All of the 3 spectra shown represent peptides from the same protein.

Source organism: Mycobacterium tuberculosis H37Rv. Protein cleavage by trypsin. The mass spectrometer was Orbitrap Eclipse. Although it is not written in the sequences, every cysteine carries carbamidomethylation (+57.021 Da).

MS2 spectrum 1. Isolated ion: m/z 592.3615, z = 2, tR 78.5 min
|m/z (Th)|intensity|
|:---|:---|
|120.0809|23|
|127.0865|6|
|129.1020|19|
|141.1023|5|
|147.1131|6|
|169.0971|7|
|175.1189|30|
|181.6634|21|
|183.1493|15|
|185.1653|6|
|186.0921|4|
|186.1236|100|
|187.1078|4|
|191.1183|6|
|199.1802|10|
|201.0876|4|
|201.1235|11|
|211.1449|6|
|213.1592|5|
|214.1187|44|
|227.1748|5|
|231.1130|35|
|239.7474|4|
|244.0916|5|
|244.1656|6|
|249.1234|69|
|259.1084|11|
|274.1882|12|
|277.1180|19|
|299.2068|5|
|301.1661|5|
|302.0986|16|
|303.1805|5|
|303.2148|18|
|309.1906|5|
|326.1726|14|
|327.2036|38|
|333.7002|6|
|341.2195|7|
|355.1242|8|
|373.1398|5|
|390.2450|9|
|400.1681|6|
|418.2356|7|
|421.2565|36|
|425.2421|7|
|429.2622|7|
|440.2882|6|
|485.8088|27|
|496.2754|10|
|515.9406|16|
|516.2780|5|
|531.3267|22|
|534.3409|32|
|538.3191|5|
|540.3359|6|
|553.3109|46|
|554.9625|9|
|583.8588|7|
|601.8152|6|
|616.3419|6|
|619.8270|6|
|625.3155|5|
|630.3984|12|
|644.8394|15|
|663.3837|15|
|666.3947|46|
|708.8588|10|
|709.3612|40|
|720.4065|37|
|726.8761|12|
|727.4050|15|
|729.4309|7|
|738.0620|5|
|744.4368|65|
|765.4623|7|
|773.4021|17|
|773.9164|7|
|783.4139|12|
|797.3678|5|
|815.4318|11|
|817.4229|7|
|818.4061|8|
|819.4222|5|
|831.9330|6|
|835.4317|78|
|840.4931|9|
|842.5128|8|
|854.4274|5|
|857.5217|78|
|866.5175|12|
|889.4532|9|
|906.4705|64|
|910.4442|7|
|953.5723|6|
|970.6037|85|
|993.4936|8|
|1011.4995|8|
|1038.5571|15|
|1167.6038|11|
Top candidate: NVLLNVIDRK (0.99)
Peak identities:
147.1131: y1
303.2148: y2
531.3267: y4
630.3984: y5
744.4368: y6
857.5217: y7
429.2622: y7++
970.6037: y8
485.8088: y8++
214.1187: b2
327.2036: b3
440.2882: b4
129.1020: y1-H2O
727.4050: y6-NH3
840.4931: y7-NH3
953.5723: y8-NH3
309.1906: b3-H2O
186.1236: a2
299.2068: a3
341.2195: internal LLN

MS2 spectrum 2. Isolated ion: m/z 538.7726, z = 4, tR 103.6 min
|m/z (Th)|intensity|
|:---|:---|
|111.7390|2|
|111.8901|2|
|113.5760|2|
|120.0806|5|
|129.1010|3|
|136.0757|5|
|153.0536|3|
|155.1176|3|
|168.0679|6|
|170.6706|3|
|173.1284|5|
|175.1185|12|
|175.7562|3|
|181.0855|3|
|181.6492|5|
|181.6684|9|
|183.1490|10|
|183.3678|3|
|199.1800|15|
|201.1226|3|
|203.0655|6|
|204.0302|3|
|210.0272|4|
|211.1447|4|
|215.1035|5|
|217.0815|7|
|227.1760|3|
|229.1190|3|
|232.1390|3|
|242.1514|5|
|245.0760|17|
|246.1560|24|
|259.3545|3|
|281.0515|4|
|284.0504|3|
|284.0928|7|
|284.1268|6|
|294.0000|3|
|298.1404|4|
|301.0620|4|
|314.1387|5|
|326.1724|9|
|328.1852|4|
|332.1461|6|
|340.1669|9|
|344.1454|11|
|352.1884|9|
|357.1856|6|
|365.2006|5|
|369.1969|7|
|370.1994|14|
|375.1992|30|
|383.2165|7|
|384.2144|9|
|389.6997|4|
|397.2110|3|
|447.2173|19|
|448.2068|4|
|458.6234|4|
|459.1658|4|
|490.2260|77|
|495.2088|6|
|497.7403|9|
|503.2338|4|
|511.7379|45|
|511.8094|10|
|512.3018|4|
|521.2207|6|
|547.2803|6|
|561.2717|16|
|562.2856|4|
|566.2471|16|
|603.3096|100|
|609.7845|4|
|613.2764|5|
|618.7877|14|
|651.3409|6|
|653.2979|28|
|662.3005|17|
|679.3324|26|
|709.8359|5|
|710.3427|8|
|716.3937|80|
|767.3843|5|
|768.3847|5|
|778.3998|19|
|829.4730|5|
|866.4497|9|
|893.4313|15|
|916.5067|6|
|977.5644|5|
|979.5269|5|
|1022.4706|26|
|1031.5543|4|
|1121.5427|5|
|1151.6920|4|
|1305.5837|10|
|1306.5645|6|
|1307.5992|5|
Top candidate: GHHYAIVDEVDSILIDEAR (0.99)
Peak identities:
175.1185: y1
246.1560: y2
375.1992: y3
490.2260: y4
603.3096: y5
716.3937: y6
829.4730: y7
916.5067: y8
332.1461: b3
495.2088: b4
566.2471: b5
679.3324: b6
340.1669: b6++
778.3998: b7
389.6997: b7++
893.4313: b8
447.2173: b8++
1022.4706: b9
511.7379: b9++
1121.5427: b10
561.2717: b10++
618.7877: b11++
662.3005: b12++
357.1856: y3-H2O
314.1387: b3-H2O
609.7845: b11-H2O++
1305.5837: b12-H2O
653.2979: b12-H2O++
709.8359: b13-H2O++
651.3409: a6
173.1284: internal SI-CO
199.1800: internal IL-CO
201.1226: internal SI
203.0655: internal DS
215.1035: internal VD
217.0815: internal DE-CO
227.1760: internal IL
229.1190: internal EV
245.0760: internal DE
328.1852: internal IVD
344.1454: internal VDE
136.0757: Y immonium
710.3427: b13-H2O++ isotope

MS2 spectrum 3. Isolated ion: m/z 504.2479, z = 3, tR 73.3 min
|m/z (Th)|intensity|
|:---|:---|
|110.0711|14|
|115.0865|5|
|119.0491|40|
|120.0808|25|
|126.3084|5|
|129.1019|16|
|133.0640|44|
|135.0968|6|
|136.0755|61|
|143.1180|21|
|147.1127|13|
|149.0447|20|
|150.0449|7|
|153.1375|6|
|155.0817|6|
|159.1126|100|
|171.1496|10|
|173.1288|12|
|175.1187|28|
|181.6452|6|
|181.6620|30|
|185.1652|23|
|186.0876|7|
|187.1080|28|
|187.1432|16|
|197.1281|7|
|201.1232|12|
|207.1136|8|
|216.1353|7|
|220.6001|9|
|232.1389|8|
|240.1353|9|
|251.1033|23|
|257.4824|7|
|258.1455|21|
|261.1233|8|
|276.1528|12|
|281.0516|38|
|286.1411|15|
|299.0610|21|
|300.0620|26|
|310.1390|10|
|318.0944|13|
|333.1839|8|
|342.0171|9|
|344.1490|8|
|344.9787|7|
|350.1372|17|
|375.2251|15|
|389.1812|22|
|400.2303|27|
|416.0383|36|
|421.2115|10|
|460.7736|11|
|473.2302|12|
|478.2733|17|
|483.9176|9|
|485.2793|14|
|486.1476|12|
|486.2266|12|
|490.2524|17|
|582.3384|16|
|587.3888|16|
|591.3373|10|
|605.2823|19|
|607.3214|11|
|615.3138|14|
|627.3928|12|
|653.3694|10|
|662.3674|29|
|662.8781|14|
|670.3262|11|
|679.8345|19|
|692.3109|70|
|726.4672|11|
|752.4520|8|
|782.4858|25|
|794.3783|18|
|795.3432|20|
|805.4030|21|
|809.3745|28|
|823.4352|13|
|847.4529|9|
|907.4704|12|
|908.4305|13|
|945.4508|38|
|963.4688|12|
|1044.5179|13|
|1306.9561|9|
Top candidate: VADYVGTLSDDVEK (0.99)
Peak identities:
147.1127: y1
276.1528: y2
375.2251: y3
490.2524: y4
692.3109: y6
805.4030: y7
963.4688: y9
286.1411: b3
129.1019: y1-H2O
473.2302: y4-NH3
945.4508: y9-H2O
1044.5179: y10-H2O
143.1180: a2
258.1455: a3
318.0944: internal SDD
344.1490: internal DVE
350.1372: internal ADY
421.2115: internal YVGT
136.0755: Y immonium

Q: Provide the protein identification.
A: Protein translocase subunit SecA 1 (secA1, P9WGP5).

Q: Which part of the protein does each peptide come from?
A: VADYVGTLSDDVEK (20-33), GHHYAIVDEVDSILIDEAR (201-219), NVLLNVIDRK (769-778).

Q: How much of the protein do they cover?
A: 43 of 949 residues covered (5%).